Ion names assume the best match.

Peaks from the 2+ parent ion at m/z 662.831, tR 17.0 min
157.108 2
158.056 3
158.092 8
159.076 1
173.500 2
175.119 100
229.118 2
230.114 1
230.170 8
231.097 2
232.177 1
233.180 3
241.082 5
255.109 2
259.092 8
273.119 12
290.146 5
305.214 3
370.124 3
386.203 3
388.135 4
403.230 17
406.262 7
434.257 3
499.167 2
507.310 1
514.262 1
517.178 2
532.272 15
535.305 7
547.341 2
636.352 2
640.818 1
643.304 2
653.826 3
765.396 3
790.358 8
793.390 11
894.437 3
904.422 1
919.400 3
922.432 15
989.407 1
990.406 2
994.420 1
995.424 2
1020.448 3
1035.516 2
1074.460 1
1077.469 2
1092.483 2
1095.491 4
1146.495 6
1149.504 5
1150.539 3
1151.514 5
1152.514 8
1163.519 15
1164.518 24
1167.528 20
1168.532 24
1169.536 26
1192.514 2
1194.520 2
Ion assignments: 175.119 (y1 +R) | 290.146 (y2 +D) | 403.230 (y3 +I) | 532.272 (y4 +E) | 790.358 (y6 +EE) | 919.400 (y7 +E) | 406.262 (b1 +(+304.21)-T) | 535.305 (b2 +E) | 793.390 (b4 +EE) | 922.432 (b5 +E) | 1035.516 (b6 +I) | 1150.539 (b7 +D) | 157.108 (y1-H2O) | 158.092 (y1-NH3) | 273.119 (y2-NH3) | 386.203 (y3-NH3) | 514.262 (y4-H2O) | 643.304 (y5-H2O) | 904.422 (b5-H2O) | 507.310 (a2) | 636.352 (a3) | 765.396 (a4) | 894.437 (a5) | 653.826 (prec-H2O 2+) | 229.118 (int(ID)) | 231.097 (int(EE-CO)) | 241.082 (int(EE-H2O)) | 259.092 (int(EE)) | 370.124 (int(EEE-H2O)) | 388.135 (int(EEE)) | 517.178 (int(EEEE)) | 305.214 (cleaved tag)
First choice: (+304.21)-TEEEEIDR
Conf.: secure, 99%
Calculated monoisotopic mass: 1323.6479 Da
Share of listed intensity explained: 59%
Bond coverage: 6 of 7
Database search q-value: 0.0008
Organism: Rattus norvegicus
Neutral mass: 1323.647 Da

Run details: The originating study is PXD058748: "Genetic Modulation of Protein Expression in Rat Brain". Species of origin: Rattus norvegicus. Experimental condition: material: whole brain. Proteins were cut into peptides with trypsin. Fragmentation was carried out by HCD, with Orbitrap Fusion as the instrument.